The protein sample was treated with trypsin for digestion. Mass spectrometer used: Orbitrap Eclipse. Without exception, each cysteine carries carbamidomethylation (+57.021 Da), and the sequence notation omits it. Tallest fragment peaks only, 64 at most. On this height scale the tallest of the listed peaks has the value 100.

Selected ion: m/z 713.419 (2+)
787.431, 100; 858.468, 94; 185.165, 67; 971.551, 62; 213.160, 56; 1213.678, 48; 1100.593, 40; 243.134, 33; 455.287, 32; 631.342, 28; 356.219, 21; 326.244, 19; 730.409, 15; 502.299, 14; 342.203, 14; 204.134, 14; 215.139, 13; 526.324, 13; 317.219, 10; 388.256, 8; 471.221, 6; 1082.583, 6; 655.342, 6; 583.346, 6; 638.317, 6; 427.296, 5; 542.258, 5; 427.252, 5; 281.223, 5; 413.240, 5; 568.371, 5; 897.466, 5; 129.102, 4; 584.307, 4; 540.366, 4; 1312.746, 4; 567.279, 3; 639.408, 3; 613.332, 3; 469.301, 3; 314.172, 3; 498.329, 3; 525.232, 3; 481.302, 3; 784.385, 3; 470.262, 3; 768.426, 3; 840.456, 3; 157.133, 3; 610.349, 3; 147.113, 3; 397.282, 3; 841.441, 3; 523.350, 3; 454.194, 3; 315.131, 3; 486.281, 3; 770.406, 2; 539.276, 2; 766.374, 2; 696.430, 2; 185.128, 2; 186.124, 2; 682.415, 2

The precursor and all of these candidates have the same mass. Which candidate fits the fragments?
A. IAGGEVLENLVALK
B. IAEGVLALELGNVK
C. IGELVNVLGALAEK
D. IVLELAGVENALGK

Option D.

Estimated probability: 99%
Assignments: 129.102 [y1-H2O], 147.113 [y1], 157.133 [internal-LA-CO], 185.128 [internal-LA], 185.165 [a2], 186.124 [y2-H2O], 204.134 [y2], 213.160 [b2], 215.139 [internal-LE-CO], 243.134 [internal-LE], 314.172 [internal-ELA], 315.131 [internal-ENA], 317.219 [y3], 326.244 [b3], 342.203 [internal-VLE], 356.219 [internal-LEL], 388.256 [y4], 455.287 [b4], 486.281 [y10++], 502.299 [y5], 568.371 [b5], 613.332 [y6-H2O], 631.342 [y6], 639.408 [b6], 696.430 [b7], 730.409 [y7], 770.406 [y8-NH3], 787.431 [y8], 840.456 [y9-H2O], 841.441 [y9-NH3], 858.468 [y9], 971.551 [y10], 1082.583 [y11-H2O], 1100.593 [y11], 1213.678 [y12], 1312.746 [y13]